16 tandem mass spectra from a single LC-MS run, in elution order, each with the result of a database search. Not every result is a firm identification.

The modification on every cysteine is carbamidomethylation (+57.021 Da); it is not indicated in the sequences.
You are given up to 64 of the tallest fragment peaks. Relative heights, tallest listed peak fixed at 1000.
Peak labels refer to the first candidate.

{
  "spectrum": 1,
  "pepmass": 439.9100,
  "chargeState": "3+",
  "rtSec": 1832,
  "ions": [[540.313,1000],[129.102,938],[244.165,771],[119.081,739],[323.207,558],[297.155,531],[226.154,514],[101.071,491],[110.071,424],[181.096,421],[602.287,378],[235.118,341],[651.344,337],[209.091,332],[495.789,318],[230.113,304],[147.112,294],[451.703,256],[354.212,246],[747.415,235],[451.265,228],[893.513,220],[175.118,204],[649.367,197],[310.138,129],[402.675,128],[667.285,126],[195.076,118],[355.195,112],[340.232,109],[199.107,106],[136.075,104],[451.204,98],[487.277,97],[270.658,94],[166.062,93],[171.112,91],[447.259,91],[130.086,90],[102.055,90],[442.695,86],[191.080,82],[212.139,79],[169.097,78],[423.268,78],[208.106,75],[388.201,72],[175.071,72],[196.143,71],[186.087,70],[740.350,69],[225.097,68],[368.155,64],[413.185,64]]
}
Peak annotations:
m/z 147.112: y1 +K
m/z 244.165: y2 +P
m/z 540.313: y5 +PAQ
m/z 270.658: y5 2+
m/z 893.513: y8 +PKQ
m/z 447.259: y8 2+
m/z 495.789: y9 2+ +P
m/z 129.102: y1-H2O
m/z 130.086: y1-NH3
m/z 226.154: y2-H2O
m/z 354.212: y3-H2O
m/z 355.195: y3-NH3
m/z 651.344: y6-NH3
m/z 487.277: y9-NH3 2+
m/z 209.091: b2-H2O
m/z 310.138: b3-H2O
m/z 102.055: a1
m/z 199.107: a2
m/z 297.155: int(QPA)
m/z 323.207: int(PPK)
m/z 451.265: int(PPKQ)
m/z 649.367: int(PTPPKQ)
m/z 101.071: imm(Q)
Candidate peptides: {"EPTPPKQPAQPK": "90%"}

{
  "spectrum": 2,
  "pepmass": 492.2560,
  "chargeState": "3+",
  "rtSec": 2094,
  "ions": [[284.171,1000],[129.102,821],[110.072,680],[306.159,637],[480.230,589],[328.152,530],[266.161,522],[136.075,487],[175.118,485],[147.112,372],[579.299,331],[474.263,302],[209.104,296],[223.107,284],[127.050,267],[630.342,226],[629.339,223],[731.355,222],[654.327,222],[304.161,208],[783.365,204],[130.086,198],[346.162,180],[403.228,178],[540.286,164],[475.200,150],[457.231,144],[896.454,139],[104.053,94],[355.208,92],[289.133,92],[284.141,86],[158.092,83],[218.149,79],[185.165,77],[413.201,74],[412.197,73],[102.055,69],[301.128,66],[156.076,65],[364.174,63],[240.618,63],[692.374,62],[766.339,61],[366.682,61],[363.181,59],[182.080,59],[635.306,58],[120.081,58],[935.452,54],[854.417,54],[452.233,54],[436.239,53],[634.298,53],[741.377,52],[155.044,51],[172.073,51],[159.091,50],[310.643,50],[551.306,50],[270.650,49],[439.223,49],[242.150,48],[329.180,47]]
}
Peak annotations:
m/z 175.118: y1 +R
m/z 304.161: y2 +E
m/z 403.228: y3 +V
m/z 540.286: y4 +H
m/z 270.650: y4 2+
m/z 654.327: y5 +N
m/z 783.365: y6 +E
m/z 896.454: y7 +L
m/z 480.230: b4
m/z 240.618: b4 2+
m/z 579.299: b5 +V
m/z 692.374: b6 +L
m/z 935.452: b8 +EN
m/z 158.092: y1-NH3
m/z 766.339: y6-NH3
m/z 102.055: a1
m/z 452.233: a4
m/z 551.306: a5
m/z 110.072: imm(H)
Candidate peptides: {"ERGHVLENHVER": "98%"}

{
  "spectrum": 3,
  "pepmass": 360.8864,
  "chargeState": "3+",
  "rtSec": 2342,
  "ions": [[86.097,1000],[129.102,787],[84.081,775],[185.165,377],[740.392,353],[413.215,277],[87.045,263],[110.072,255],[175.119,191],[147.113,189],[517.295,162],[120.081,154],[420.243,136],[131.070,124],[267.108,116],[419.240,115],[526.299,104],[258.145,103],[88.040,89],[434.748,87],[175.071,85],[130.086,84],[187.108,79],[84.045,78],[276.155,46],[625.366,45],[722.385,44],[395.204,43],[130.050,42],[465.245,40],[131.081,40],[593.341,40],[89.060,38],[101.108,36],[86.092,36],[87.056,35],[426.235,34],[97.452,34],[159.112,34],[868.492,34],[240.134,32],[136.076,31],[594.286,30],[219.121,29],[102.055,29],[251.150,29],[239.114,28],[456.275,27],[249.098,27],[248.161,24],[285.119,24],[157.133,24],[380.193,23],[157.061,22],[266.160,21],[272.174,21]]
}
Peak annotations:
m/z 147.113: y1 +K
m/z 276.155: y2 +E
m/z 413.215: y3 +H
m/z 526.299: y4 +L
m/z 625.366: y5 +V
m/z 740.392: y6 +D
m/z 868.492: y7 +K
m/z 434.748: y7 2+
m/z 129.102: y1-H2O
m/z 130.086: y1-NH3
m/z 258.145: y2-H2O
m/z 395.204: y3-H2O
m/z 722.385: y6-H2O
m/z 426.235: y7-NH3 2+
m/z 185.165: a2
m/z 239.114: int(HE-CO)
m/z 249.098: int(HE-H2O)
m/z 251.150: int(LH)
m/z 267.108: int(HE)
m/z 380.193: int(LHE)
m/z 465.245: int(DVLH)
m/z 84.045: imm(E-H2O)
m/z 84.081: imm(K-NH3)
m/z 86.097: imm(L/I)
m/z 88.040: imm(D)
m/z 101.108: imm(K)
m/z 102.055: imm(E)
m/z 110.072: imm(H)
Candidate peptides: {"VIKDVLHEK": "99%"}

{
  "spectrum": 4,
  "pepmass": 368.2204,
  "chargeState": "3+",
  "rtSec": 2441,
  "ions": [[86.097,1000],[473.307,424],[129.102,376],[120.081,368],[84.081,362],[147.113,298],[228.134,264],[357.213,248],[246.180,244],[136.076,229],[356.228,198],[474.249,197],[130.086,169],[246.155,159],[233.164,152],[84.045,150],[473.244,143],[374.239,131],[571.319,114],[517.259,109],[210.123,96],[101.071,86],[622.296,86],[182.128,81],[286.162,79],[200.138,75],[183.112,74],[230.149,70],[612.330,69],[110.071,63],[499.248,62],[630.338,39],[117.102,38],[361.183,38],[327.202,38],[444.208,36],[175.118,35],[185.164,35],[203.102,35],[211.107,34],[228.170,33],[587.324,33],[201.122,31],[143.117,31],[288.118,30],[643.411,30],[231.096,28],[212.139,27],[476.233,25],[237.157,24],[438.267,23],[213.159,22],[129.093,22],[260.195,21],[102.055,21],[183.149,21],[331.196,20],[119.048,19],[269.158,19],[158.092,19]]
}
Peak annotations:
m/z 147.113: y1 +K
m/z 246.180: y2 +V
m/z 374.239: y3 +Q
m/z 473.307: y4 +V
m/z 237.157: y4 2+
m/z 643.411: y6 +GL
m/z 230.149: b2 +TK
m/z 331.196: b3 +T
m/z 517.259: b5 +EG
m/z 630.338: b6 +L
m/z 129.102: y1-H2O
m/z 130.086: y1-NH3
m/z 228.170: y2-H2O
m/z 356.228: y3-H2O
m/z 357.213: y3-NH3
m/z 212.139: b2-H2O
m/z 499.248: b5-H2O
m/z 612.330: b6-H2O
m/z 185.164: int(LV-CO)
m/z 200.138: int(VQ-CO)
m/z 203.102: int(TE-CO)
m/z 213.159: int(LV)
m/z 228.134: int(VQ)
m/z 231.096: int(TE)
m/z 288.118: int(TEG)
m/z 327.202: int(VQV)
m/z 84.045: imm(E-H2O)
m/z 84.081: imm(K-NH3)
m/z 86.097: imm(L/I)
m/z 101.071: imm(Q)
m/z 102.055: imm(E)
Candidate peptides: {"TKTEGLVQVK": "99%"}

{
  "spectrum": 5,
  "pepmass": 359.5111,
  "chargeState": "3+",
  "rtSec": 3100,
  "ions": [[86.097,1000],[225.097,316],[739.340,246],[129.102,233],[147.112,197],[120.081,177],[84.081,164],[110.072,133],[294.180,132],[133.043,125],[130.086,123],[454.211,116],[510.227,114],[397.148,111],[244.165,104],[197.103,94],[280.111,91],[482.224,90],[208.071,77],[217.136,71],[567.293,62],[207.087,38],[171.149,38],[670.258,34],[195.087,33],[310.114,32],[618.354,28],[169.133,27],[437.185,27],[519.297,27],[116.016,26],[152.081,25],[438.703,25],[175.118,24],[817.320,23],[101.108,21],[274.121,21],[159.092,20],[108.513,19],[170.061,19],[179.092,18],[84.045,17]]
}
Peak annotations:
m/z 147.112: y1 +K
m/z 294.180: y2 +F
m/z 454.211: y3 +C
m/z 567.293: y4 +I
m/z 739.340: y6 +GD
m/z 438.703: y7 2+ +H
m/z 482.224: y8 2+ +S
m/z 510.227: b5
m/z 129.102: y1-H2O
m/z 130.086: y1-NH3
m/z 437.185: y3-NH3
m/z 195.087: int(HG)
m/z 197.103: int(SH-CO)
m/z 207.087: int(SH-H2O)
m/z 225.097: int(SH)
m/z 274.121: int(IC)
m/z 310.114: int(HGD)
m/z 84.081: imm(K-NH3)
m/z 86.097: imm(L/I)
m/z 101.108: imm(K)
m/z 110.072: imm(H)
m/z 120.081: imm(F)
m/z 133.043: imm(C(cam))
Candidate peptides: {"LSHGDICFK": "99%"}

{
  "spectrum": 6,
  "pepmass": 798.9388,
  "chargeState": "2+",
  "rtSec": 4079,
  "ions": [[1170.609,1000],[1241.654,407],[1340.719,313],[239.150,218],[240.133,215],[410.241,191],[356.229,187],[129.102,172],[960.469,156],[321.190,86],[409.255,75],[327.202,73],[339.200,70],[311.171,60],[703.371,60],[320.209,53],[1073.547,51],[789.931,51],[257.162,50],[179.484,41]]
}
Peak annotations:
m/z 703.371: y6
m/z 960.469: y9 +GAE
m/z 1073.547: y10 +L
m/z 1170.609: y11 +P
m/z 1241.654: y12 +A
m/z 1340.719: y13 +V
m/z 257.162: b2 +QK
m/z 356.229: b3 +V
m/z 239.150: b2-H2O
m/z 240.133: b2-NH3
m/z 339.200: b3-NH3
m/z 409.255: b4-H2O
m/z 410.241: b4-NH3
m/z 789.931: p-H2O 2+
Candidate peptides: {"QKVAPLGAELQESAR": "90%"}

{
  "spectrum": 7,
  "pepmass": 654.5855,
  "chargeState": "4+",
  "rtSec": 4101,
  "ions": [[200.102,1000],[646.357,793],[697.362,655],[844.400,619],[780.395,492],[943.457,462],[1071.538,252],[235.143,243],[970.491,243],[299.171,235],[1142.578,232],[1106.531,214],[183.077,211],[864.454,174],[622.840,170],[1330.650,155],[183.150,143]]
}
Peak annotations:
m/z 697.362: y6
m/z 844.400: y7 +M[+15.9949]
m/z 943.457: y8 +V
m/z 1106.531: y9 +Y
m/z 646.357: b6
m/z 780.395: y7-CH4SO
Candidate peptides: {"KVIM[+15.9949]SAPPKDDTPIYVM[+15.9949]GINHEK": "60%", "anything else": "40%"}
Probably mixed in: AQVLGYTSATTTDQHGLAK (3+, m/z 654.67): b2 200.102, b3 299.171, y9 970.491, y10 1071.538, y11 1142.578, y13 1330.650

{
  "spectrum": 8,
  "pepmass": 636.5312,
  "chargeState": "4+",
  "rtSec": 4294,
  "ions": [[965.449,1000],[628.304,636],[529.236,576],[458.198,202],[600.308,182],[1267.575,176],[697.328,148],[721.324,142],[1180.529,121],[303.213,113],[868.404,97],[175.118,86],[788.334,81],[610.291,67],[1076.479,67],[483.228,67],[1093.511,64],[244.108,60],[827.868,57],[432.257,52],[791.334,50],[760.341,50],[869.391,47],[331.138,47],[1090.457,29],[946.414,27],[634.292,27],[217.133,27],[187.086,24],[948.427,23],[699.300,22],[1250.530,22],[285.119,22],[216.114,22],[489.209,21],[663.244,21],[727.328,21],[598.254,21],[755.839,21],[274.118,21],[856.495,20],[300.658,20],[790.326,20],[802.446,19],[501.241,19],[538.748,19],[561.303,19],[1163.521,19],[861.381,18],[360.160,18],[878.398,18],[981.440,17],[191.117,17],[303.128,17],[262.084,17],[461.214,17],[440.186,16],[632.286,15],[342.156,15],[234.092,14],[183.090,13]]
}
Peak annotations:
m/z 175.118: y1 +R
m/z 303.213: y2 +K
m/z 432.257: y3 +E
m/z 561.303: y4 +E
m/z 721.324: y5 +C
m/z 868.404: y6 +F
m/z 965.449: y7 +P
m/z 483.228: y7 2+
m/z 1093.511: y8 +Q
m/z 1180.529: y9 +S
m/z 1267.575: y10 +S
m/z 634.292: y10 2+
m/z 727.328: y11 2+ +W
m/z 755.839: y12 2+ +G
m/z 827.868: y14 2+ +GS
m/z 878.398: y15 2+ +T
m/z 458.198: b4
m/z 529.236: b5 +A
m/z 628.304: b6 +V
m/z 788.334: b7 +C
m/z 946.414: b9 +TG
m/z 1090.457: b11 +SG
m/z 790.326: b21 3+
m/z 948.427: y7-NH3
m/z 1076.479: y8-NH3
m/z 538.748: y8-NH3 2+
m/z 1163.521: y9-NH3
m/z 1250.530: y10-NH3
m/z 869.391: y15-H2O 2+
m/z 440.186: b4-H2O
m/z 610.291: b6-H2O
m/z 501.241: a5
m/z 600.308: a6
m/z 760.341: a7
m/z 216.114: int(GW-CO)
m/z 234.092: int(CT-CO)
m/z 244.108: int(GW)
m/z 262.084: int(CT)
m/z 274.118: int(WS)
m/z 285.119: int(SSQ-H2O)
m/z 303.128: int(SSQ)
m/z 331.138: int(SGW)
m/z 489.209: int(WSSQ)
m/z 663.244: int(PFCEE)
m/z 791.334: int(PFCEEK)
Candidate peptides: {"ERGDAVCTGSGWSSQPFCEEKR": "99%"}

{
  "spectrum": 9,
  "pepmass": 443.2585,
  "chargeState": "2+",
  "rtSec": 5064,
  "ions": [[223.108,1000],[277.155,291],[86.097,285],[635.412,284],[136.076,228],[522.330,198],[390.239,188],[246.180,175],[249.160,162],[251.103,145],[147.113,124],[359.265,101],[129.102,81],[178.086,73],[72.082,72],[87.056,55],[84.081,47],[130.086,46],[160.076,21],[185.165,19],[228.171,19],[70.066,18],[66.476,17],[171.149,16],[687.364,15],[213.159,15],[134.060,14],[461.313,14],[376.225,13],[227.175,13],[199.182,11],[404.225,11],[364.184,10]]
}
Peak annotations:
m/z 147.113: y1 +K
m/z 246.180: y2 +V
m/z 359.265: y3 +L
m/z 522.330: y4 +Y
m/z 635.412: y5 +I
m/z 251.103: b2 +SY
m/z 364.184: b3 +I
m/z 129.102: y1-H2O
m/z 130.086: y1-NH3
m/z 228.171: y2-H2O
m/z 223.108: a2
m/z 185.165: int(LV-CO)
m/z 213.159: int(LV)
m/z 249.160: int(YI-CO)
m/z 277.155: int(YI)
m/z 376.225: int(YLV)
m/z 390.239: int(IYL)
m/z 72.082: imm(V)
m/z 84.081: imm(K-NH3)
m/z 86.097: imm(L/I)
m/z 136.076: imm(Y)
Candidate peptides: {"SYIYLVK": "99%"}

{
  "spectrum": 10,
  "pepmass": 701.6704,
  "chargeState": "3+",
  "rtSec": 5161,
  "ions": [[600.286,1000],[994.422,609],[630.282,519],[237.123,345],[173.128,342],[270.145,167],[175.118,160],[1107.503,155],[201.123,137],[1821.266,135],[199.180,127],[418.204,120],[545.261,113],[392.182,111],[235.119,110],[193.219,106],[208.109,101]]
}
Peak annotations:
m/z 175.118: y1 +R
m/z 418.204: y3 +QD
m/z 630.282: y5 +PD
m/z 994.422: y8 +SNY
m/z 1107.503: y9 +L
m/z 201.123: b2 +IS
m/z 270.145: b3-H2O
m/z 173.128: a2
Candidate peptides: {"ISSLISEEHLSNYPDQDR": "90%"}

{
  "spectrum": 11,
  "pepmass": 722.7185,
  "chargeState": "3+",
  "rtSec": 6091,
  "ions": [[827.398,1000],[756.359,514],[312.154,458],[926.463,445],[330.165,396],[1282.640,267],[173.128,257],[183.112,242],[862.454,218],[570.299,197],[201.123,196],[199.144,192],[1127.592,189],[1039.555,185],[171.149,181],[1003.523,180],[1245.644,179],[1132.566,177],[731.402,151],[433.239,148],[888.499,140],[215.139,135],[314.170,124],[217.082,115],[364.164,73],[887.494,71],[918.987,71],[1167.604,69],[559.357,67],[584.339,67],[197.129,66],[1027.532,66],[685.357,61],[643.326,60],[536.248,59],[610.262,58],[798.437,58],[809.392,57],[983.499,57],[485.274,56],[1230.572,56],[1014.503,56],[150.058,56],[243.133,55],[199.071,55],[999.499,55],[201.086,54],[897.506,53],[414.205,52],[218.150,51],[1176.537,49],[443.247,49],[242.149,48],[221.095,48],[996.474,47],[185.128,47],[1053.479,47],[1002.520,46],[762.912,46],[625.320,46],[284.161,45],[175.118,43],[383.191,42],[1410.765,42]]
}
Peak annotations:
m/z 218.150: y2 +AK
m/z 433.239: y4 +SQ
m/z 570.299: y5 +H
m/z 756.359: y7 +GE
m/z 827.398: y8 +A
m/z 414.205: y8 2+
m/z 926.463: y9 +V
m/z 1039.555: y10 +L
m/z 1167.604: y11 +Q
m/z 1282.640: y12 +D
m/z 862.454: y16 2+
m/z 918.987: y17 2+ +I
m/z 983.499: y18 2+ +E
m/z 201.123: b2 +LS
m/z 330.165: b3 +E
m/z 443.247: b4 +I
m/z 643.326: b6 +AE
m/z 1127.592: b10
m/z 1410.765: b13 +LVA
m/z 809.392: y8-H2O
m/z 183.112: b2-H2O
m/z 312.154: b3-H2O
m/z 625.320: b6-H2O
m/z 173.128: a2
m/z 185.128: int(IA)
m/z 199.071: int(SE-H2O)
m/z 201.086: int(AE)
m/z 215.139: int(EI-CO)
m/z 217.082: int(SE)
m/z 242.149: int(QL)
m/z 243.133: int(EI)
m/z 314.170: int(EIA)
m/z 485.274: int(LKDQ)
Candidate peptides: {"LSEIAELKDQLVAGEHSQAK": "99%"}

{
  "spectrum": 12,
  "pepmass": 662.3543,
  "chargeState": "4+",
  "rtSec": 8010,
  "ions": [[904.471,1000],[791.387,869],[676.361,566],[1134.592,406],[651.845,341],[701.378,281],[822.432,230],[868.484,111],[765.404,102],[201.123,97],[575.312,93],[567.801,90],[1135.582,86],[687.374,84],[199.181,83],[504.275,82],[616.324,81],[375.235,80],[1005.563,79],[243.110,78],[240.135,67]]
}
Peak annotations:
m/z 375.235: y3 +SLR
m/z 504.275: y4 +E
m/z 575.312: y5 +A
m/z 676.361: y6 +T
m/z 791.387: y7 +D
m/z 904.471: y8 +L
m/z 868.484: b8
m/z 1005.563: b9 +H
m/z 1134.592: b10 +E
m/z 567.801: b10 2+
m/z 616.324: b11 2+ +P
m/z 651.845: b12 2+ +A
m/z 701.378: b13 2+ +V
m/z 765.404: b14 2+ +Q
m/z 822.432: b15 2+ +N
m/z 201.123: int(SL)
m/z 243.110: int(QN)
Candidate peptides: {"RLEGELVAHEPAVQNVLDTAESLR": "99%"}

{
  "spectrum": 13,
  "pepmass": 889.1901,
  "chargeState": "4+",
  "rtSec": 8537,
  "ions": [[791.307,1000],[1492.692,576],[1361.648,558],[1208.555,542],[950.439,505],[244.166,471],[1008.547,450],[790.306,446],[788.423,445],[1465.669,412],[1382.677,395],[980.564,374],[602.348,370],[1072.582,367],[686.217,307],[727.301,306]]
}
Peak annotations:
m/z 244.166: y2 +PK
m/z 602.348: y5 +TEK
m/z 788.423: y6 +W
m/z 1072.582: y9 +NGI
m/z 1361.648: y11 +CE
m/z 1492.692: y12 +M
m/z 950.439: b7
Candidate peptides: {"VRYECNKPLELFGQVEVMCENGIWTEKPK": "90%"}

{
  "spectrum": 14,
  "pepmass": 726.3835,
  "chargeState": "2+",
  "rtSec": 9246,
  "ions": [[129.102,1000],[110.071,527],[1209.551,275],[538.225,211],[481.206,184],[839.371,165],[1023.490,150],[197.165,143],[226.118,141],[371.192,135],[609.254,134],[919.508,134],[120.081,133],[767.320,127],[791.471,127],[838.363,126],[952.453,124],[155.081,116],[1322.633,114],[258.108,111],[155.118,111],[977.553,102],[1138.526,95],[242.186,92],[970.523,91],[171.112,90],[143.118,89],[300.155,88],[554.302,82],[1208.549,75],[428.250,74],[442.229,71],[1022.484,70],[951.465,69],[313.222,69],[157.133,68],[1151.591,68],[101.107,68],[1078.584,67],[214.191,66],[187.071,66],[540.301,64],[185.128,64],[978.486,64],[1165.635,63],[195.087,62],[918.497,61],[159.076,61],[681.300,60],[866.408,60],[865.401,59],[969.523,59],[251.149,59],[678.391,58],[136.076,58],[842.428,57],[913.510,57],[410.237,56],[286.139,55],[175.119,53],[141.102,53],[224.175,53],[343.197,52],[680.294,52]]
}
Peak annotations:
m/z 175.119: y1 +R
m/z 678.391: y6
m/z 791.471: y7 +L
m/z 977.553: y8 +W
m/z 1078.584: y9 +T
m/z 1165.635: y10 +S
m/z 120.081: imm(F)
Candidate peptides: {"GASASTWLTAFALR": "90%"}

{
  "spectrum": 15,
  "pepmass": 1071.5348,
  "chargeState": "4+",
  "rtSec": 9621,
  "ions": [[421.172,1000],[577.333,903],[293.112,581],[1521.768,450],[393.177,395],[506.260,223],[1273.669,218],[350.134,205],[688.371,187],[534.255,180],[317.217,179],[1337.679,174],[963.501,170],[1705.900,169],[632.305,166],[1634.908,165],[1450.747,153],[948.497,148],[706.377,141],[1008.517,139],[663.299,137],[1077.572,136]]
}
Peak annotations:
m/z 317.217: y3 +LGK
m/z 577.333: y5 +PY
m/z 706.377: y6 +E
m/z 948.497: y8 +LE
m/z 1337.679: y11 +M[+15.9949]NK
m/z 1450.747: y12 +L
m/z 1521.768: y13 +A
m/z 1634.908: y14 +L
m/z 1705.900: y15 +A
m/z 963.501: y17 2+ +GY
m/z 421.172: b4
m/z 534.255: b5 +I
m/z 663.299: b6 +E
m/z 688.371: y6-H2O
m/z 1273.669: y11-CH4SO
m/z 393.177: a4
m/z 506.260: a5
m/z 293.112: int(EY)
m/z 350.134: int(GEY)
Candidate peptides: {"AGEYIEASYM[+15.9949]NLQRPYTVAIAGYALALM[+15.9949]NKLEEPYLGK": "90%"}

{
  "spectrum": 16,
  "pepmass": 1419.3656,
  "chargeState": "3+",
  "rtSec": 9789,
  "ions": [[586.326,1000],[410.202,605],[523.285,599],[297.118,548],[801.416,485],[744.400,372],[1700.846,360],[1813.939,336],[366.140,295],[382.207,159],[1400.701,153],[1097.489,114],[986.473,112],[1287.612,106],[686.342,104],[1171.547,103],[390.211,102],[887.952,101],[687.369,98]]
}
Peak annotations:
m/z 390.211: y3 +QSR
m/z 586.326: y5 +PV
m/z 687.369: y6 +T
m/z 744.400: y7 +G
m/z 801.416: y8 +G
m/z 1287.612: y12
m/z 1400.701: y13 +L
m/z 1700.846: y16 +TAQ
m/z 1813.939: y17 +L
m/z 297.118: b3 +[-17.0265]-QGQ
m/z 410.202: b4 +I
m/z 523.285: b5 +I
m/z 686.342: b6 +Y
m/z 986.473: b8 +NW
m/z 1171.547: b10 +QG
m/z 1097.489: b9-NH3
m/z 382.207: a4
Candidate peptides: {"[-17.0265]-QGQIIYNWQGAQSTQDEVAASAILTAQLDEELGGTPVQSR": "90%"}

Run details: Digestion was done with trypsin. Measured on Q Exactive Plus.